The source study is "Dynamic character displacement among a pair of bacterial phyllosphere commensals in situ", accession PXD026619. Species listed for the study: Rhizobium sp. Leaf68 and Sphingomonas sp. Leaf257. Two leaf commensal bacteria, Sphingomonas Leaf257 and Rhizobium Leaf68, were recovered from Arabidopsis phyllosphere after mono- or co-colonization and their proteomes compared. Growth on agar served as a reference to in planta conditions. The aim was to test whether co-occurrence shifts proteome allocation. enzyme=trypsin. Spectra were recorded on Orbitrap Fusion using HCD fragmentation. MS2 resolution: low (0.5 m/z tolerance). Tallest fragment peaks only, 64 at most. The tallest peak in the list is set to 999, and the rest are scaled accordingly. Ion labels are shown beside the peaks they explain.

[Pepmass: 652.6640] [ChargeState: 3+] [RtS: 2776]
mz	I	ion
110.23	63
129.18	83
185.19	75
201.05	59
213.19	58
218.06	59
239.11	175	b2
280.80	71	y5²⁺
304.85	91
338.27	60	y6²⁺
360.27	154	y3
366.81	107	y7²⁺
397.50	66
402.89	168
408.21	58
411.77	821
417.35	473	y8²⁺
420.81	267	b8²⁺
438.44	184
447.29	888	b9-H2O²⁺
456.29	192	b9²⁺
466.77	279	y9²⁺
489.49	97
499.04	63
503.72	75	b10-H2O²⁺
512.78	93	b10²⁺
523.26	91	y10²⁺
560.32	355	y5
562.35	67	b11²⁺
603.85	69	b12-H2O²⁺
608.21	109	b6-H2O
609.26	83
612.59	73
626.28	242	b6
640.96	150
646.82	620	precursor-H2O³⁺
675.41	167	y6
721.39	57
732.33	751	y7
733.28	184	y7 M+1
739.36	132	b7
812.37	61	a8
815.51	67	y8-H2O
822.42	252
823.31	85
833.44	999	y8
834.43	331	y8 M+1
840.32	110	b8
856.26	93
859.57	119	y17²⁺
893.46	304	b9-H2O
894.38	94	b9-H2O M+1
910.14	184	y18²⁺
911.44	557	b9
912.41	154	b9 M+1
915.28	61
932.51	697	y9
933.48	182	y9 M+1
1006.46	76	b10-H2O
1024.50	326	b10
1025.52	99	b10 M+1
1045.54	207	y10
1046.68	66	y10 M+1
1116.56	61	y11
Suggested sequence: HTGNSELTAIVTGDAEKGR
Match confidence: 99%
Chemical formula: C80H134N26O31; Error: -0.3 ppm; Bonds covered: 12 of 18; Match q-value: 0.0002; Measured neutral mass: 1954.970 Da; Stretches of unproven order: G3-E6, A15-E16, K17-R19